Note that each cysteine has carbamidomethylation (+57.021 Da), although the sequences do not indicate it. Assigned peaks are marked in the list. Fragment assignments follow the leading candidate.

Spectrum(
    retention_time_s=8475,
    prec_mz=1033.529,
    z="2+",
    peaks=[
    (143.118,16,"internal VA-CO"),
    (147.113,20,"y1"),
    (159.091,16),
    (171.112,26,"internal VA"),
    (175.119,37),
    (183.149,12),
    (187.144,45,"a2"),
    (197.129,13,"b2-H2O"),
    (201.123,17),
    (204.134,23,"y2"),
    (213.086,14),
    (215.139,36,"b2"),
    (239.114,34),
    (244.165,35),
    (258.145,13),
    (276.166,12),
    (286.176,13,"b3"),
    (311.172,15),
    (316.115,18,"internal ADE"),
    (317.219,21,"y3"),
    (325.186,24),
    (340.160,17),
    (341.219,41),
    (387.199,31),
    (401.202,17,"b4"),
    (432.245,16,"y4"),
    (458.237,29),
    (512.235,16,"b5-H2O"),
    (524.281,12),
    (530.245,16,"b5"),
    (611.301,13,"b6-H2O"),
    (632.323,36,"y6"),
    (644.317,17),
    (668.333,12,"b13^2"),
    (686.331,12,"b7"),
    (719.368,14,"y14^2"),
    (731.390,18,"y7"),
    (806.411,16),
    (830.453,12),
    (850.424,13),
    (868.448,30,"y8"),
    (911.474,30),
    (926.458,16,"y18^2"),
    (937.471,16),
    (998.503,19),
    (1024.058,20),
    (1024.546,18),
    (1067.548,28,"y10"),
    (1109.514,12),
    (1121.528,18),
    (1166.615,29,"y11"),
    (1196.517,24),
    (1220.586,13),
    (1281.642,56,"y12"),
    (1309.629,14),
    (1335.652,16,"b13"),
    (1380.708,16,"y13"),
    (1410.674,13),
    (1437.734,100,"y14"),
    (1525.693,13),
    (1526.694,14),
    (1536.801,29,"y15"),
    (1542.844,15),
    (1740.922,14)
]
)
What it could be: {"TLADEVGVDVAQHVAEDLGK": 0.99}
Calculated monoisotopic mass: 2065.0328 Da
Intensity explained: 52%
Species: Mus musculus
Precursor neutral mass: 2065.043 Da

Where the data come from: Species sampled: Mus musculus. Sample conditions: genotype: wild type. Digest: trypsin. Fragmentation by HCD; spectra measured on Q Exactive Plus.